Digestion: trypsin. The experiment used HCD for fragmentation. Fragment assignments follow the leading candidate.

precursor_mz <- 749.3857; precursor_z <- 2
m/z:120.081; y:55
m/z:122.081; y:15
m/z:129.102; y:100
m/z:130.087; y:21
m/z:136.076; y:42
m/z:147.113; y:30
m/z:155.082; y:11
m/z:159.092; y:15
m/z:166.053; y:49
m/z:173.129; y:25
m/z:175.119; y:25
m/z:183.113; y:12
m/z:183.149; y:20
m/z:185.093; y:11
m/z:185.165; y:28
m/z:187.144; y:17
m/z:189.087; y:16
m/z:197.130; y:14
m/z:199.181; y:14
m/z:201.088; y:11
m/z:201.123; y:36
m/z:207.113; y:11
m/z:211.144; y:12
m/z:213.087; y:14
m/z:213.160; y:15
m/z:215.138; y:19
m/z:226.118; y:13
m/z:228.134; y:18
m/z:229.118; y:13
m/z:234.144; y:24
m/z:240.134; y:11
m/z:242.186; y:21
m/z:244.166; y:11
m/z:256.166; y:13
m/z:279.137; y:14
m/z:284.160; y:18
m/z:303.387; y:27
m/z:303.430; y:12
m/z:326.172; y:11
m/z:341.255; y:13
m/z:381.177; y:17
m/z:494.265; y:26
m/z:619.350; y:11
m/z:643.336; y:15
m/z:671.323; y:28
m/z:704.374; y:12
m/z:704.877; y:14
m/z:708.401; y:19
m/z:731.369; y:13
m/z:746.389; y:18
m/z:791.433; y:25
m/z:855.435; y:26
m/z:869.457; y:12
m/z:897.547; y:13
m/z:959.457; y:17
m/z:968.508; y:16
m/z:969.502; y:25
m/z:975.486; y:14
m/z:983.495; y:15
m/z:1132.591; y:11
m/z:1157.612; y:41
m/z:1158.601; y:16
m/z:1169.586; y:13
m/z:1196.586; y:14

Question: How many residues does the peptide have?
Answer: The peptide has 13 residues.

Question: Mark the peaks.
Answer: y1 +K at 147.113, y2 +S at 234.144, y3 +M[Oxidation] at 381.177, y4 +L at 494.265, y6 +TI at 708.401, y7 +M[Oxidation] at 855.435, y8 +L at 968.508, y10 +NN at 1196.586, b2 +TS at 189.087, b6 at 643.336, y1-H2O at 129.102, y1-NH3 at 130.087, y7-CH4SO at 791.433, b3-H2O at 284.160

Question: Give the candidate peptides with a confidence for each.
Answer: TSLNNLM[Oxidation]TILM[Oxidation]SK
ID confidence: confident

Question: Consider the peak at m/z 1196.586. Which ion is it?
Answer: The peak at m/z 1196.586 belongs to y10, i.e. the last 10 residues (NNLMTILMSK), charge 1+.

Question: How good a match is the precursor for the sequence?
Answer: Error -0.7 ppm vs. calculated m/z 749.3862.

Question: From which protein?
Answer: Unconventional myosin-Ic (MYO1C, A0A2B4SUZ0), residues 533 to 545.

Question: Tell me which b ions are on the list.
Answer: b2 and b6.